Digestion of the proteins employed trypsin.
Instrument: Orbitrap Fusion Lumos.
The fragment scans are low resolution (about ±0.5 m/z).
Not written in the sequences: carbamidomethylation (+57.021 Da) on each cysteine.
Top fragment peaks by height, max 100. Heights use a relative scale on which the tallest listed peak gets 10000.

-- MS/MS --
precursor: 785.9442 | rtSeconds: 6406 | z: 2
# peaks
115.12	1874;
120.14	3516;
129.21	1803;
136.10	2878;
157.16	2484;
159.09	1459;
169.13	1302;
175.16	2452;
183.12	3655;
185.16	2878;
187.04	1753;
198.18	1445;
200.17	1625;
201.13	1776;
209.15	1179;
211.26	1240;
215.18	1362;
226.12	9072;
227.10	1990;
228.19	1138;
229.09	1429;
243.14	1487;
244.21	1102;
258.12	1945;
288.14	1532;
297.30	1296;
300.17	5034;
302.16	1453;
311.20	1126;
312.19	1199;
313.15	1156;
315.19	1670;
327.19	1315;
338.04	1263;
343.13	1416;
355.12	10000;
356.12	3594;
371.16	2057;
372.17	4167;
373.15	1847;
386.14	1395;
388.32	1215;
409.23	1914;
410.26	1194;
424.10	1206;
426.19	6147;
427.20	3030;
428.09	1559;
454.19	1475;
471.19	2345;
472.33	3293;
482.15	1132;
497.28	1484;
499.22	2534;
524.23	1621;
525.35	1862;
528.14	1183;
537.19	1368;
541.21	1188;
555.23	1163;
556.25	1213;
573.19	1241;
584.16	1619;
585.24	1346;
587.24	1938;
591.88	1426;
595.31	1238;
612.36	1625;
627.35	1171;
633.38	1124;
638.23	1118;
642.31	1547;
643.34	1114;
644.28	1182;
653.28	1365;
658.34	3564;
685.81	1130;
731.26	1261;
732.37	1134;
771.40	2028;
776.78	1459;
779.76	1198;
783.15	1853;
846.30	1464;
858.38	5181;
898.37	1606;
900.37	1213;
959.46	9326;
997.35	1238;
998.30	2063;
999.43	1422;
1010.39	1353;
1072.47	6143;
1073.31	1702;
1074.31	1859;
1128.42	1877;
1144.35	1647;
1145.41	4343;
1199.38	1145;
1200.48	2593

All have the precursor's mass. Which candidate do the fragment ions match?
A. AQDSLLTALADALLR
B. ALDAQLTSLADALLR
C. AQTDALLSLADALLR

B, namely ALDAQLTSLADALLR.

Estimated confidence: 99%
Fragment assignments:
a2 or y1-H2O: 157.16
y1: 175.16
b2: 185.16
y2: 288.14
b3: 300.17
a4: 343.13
b4: 371.16
y4-H2O: 454.19
y4: 472.33
b5-NH3: 482.15
b5: 499.22
y5: 587.24
b6-NH3: 595.31
b6: 612.36
y6: 658.34
y7: 771.40
prec-H2O(2+): 776.78
y8: 858.38
y9: 959.46
y10: 1072.47
y10 M+1: 1073.31
y11: 1200.48